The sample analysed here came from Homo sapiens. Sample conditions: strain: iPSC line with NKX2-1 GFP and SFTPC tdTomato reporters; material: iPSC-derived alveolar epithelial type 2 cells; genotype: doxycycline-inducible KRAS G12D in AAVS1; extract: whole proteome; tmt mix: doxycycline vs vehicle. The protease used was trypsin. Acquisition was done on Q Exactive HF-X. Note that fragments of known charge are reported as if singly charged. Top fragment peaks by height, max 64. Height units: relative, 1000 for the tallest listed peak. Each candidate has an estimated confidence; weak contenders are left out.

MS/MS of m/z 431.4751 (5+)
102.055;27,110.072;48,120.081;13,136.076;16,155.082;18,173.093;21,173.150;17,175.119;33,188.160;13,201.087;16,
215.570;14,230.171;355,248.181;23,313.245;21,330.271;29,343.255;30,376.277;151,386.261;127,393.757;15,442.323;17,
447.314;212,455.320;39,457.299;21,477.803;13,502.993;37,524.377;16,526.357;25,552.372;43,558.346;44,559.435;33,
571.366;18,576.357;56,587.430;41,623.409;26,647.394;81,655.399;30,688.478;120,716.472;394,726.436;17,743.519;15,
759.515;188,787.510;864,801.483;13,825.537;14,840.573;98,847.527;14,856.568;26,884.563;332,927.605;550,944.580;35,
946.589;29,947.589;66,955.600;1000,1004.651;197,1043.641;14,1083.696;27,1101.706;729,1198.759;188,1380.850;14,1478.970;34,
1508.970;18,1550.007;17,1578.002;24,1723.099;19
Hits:
- (+229.16)-K(+229.16)EAPAPPK(+229.16)AEAK(+229.16) (prob. 99%)
Mods: a TMT 6/10/11-plex tag on the N-terminus, a TMT 6/10/11-plex tag on K1, a TMT 6/10/11-plex tag on K8 and a TMT 6/10/11-plex tag on K12 | Theoretical neutral mass: 2152.3391 Da | Precursor error: +0.0 ppm | Intensity explained: 87% | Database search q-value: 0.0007 | Precursor neutral mass: 2152.339 Da | Stretches of unproven order: none
Peaks accounted for: 376.28 [y1], 447.31 [y2], 576.36 [y3], 647.39 [y4], 1004.65 [y5], 1101.71 [y6], 1198.76 [y7], 587.43 [b1], 716.47 [b2], 787.51 [b3], 884.56 [b4], 955.60 [b5], 502.99 [b8^3+], 1578.00 [b9], 558.35 [y3-H2O], 1083.70 [y6-H2O], 559.44 [a1], 688.48 [a2], 759.52 [a3], 856.57 [a4], 927.61 [a5], 1550.01 [a9], 173.09 [internal EA-CO], 201.09 [internal EA], 455.32 [internal PK(+229.16)], 526.36 [internal PK(+229.16)A], 552.37 [internal PPK(+229.16)], 623.41 [internal APPK(+229.16)], 655.40 [internal PK(+229.16)AE], 726.44 [internal PK(+229.16)AEA], 102.06 [Imm-E], 230.17 [cleaved tag]